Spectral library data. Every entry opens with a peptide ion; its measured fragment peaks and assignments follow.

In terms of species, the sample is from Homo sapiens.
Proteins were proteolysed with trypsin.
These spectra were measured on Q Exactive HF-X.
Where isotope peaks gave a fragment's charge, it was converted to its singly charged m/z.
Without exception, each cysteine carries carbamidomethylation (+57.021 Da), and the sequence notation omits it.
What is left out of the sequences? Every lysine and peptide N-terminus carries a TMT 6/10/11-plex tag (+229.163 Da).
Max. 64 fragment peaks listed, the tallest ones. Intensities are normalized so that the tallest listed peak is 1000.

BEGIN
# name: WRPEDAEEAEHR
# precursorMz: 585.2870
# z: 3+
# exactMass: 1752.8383
Peak m/z           Relative intensity Annotation
========================================================
102.0552           178                E immonium
110.0716           565                H immonium
112.0872           98                 R-NH3 immonium
115.0870           72
136.0762           75
155.1265           105
156.0773           54
156.1236           90
158.0930           89                 y1-NH3
158.1304           55
158.1365           88
173.1501           109
175.1196           551                y1
175.1571           55
176.1601           63
186.1536           55
188.1604           74
199.1085           59
214.1265           59
230.1711           1000               tag ion
248.1816           65
249.1745           98
312.1788           274                y2
323.1363           55
376.2770           160
461.2929           61
497.3410           111
507.3173           78
512.2587           72                 y4
555.3260           168                b2-NH3
557.2825           56                 b7(2+)
636.3603           66
670.8019           73
671.0038           65
671.2028           74
671.4047           54
733.4139           92
770.4524           64                 a4
798.4478           75                 b4
841.3824           108                y7
841.4909           99
848.5256           56
913.4754           249                b5
922.5823           116
949.5748           121
1020.6115          95
1115.5757          181
1182.5033          64                 y10
1205.7083          67
1214.6034          86                 a8
1242.5992          241                b8
1313.6365          104                b9
1413.6815          103
1442.6814          157                b10
1596.4320          166
1596.7272          79
1596.9034          169
1599.7321          62
1753.5587          67
1753.8523          310                prec
1754.0269          208
2236.4214          60
3034.7190          110
3041.7441          107
END
Est. probability: 99%

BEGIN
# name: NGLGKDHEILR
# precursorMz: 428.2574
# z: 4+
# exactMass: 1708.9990
Peak m/z           Relative intensity Annotation
========================================================
102.0551           15                 E immonium
110.0715           1000               H immonium
111.0686           20
120.0811           35
136.0760           13
158.0928           21                 y1-NH3
173.1501           16
175.1194           110                y1
188.1602           13
214.6425           20
215.1396           39
223.1560           30
230.1709           275                tag ion
232.1410           17
243.1344           17
251.1511           25
271.1762           21                 y2-NH3
273.2130           18
288.2036           36                 y2
301.2083           57
301.2446           16
329.2396           50
336.1925           21
344.2149           22                 b1
344.2505           41
359.0292           52
372.2455           414
376.2768           73
401.2367           89                 b2
401.2883           58                 y3
406.7458           14
421.2620           13
433.2984           335
442.3241           34
443.3190           129
465.3057           15
471.3142           931
486.3252           17                 a3
530.3336           78                 y4
544.3309           60
562.3414           437
563.8382           15
564.3834           31
580.3785           109
608.3734           454
667.3900           14                 y5
673.3859           14
675.4260           187
721.4575           16
813.4876           25
885.5140           18
900.6050           15
972.6450           24
1043.6278          187                b6
1134.6803          30
1153.6941          46
1181.6897          12
1196.6993          15                 y8
1219.7947          25
1283.7925          41
1426.7577          12
1582.8756          31
1711.0129          17
1775.1512          26
END
Est. probability: 99%